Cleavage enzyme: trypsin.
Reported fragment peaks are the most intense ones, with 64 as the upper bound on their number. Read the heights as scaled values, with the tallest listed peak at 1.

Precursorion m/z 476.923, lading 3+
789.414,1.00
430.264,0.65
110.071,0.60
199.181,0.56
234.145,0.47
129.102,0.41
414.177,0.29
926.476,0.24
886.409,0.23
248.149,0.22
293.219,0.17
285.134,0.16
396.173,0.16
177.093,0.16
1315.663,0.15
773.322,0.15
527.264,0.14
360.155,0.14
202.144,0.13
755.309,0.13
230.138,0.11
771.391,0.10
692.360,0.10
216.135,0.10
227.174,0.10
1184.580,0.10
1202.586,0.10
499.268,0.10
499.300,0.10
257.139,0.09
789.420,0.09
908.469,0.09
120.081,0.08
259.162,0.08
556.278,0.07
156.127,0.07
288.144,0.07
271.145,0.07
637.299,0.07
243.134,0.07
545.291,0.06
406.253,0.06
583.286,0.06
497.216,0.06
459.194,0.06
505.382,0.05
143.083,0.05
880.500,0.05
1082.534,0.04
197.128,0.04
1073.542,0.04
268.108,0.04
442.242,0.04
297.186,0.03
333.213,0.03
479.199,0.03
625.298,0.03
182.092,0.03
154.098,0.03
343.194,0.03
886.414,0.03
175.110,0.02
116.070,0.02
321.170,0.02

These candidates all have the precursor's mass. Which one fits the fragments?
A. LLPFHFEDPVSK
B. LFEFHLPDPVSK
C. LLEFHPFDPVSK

(C)

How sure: 99%
Peaks accounted for: 234.145 y2; 333.213 y3; 430.264 y4; 545.291 y5; 692.360 y6; 789.414 y7; 926.476 y8; 1073.542 y9; 1202.586 y10; 1315.663 y11; 227.174 b2; 129.102 y1-H2O; 216.135 y2-H2O; 908.469 y8-H2O; 1184.580 y10-H2O; 199.181 a2; 197.128 internal PV; 243.134 internal LE; 257.139 internal FH-CO; 285.134 internal FH; 360.155 internal PFD; 414.177 internal EFH; 497.216 internal HPFD; 527.264 internal LEFH; 556.278 internal PFDPV; 110.071 H immonium; 120.081 F immonium